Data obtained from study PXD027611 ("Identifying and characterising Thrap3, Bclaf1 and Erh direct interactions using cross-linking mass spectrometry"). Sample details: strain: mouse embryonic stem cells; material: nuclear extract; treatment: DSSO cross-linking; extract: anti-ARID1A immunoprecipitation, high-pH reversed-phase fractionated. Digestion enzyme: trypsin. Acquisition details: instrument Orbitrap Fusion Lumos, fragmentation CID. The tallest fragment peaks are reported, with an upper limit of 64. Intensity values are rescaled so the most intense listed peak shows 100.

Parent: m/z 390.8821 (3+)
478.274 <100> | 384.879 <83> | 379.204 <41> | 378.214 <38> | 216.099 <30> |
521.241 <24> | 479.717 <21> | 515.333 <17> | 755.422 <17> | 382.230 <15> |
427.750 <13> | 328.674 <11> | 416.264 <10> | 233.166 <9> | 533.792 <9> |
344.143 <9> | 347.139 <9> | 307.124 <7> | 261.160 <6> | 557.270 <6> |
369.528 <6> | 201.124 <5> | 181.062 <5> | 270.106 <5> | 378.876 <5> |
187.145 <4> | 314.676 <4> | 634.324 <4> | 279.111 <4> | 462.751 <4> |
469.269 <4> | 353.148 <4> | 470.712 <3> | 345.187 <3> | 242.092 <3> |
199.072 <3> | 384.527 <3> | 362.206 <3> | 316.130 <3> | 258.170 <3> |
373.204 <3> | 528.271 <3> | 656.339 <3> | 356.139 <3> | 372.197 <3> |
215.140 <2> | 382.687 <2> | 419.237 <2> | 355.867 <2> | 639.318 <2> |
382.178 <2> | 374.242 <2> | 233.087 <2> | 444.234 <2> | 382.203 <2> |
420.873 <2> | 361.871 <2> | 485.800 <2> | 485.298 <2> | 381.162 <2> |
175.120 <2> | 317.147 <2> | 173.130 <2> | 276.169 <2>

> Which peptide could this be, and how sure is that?
  SQTVPFHLNK, very likely

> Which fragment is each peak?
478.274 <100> y8++ | 384.879 <83> p-H2O+++ | 379.204 <41> ? | 378.214 <38> y6++ | 216.099 <30> b2 |
521.241 <24> ? | 479.717 <21> ? | 515.333 <17> ? | 755.422 <17> y6 | 382.230 <15> ? |
427.750 <13> y7++ | 328.674 <11> ? | 416.264 <10> ? | 233.166 <9> ? | 533.792 <9> y9-NH3++ |
344.143 <9> ? | 347.139 <9> ? | 307.124 <7> ? | 261.160 <6> y2 | 557.270 <6> ? |
369.528 <6> ? | 201.124 <5> internal-TV | 181.062 <5> ? | 270.106 <5> ? | 378.876 <5> ? |
187.145 <4> ? | 314.676 <4> ? | 634.324 <4> ? | 279.111 <4> ? | 462.751 <4> ? |
469.269 <4> y8-H2O++ | 353.148 <4> ? | 470.712 <3> ? | 345.187 <3> ? | 242.092 <3> ? |
199.072 <3> b2-NH3 | 384.527 <3> ? | 362.206 <3> ? | 316.130 <3> ? | 258.170 <3> ? |
373.204 <3> ? | 528.271 <3> ? | 656.339 <3> ? | 356.139 <3> ? | 372.197 <3> ? |
215.140 <2> ? | 382.687 <2> ? | 419.237 <2> y7-NH3++ | 355.867 <2> ? | 639.318 <2> ? |
382.178 <2> ? | 374.242 <2> y3 | 233.087 <2> ? | 444.234 <2> ? | 382.203 <2> ? |
420.873 <2> ? | 361.871 <2> y9+++ | 485.800 <2> ? | 485.298 <2> ? | 381.162 <2> ? |
175.120 <2> ? | 317.147 <2> b3 | 173.130 <2> internal-TV-CO | 276.169 <2> ?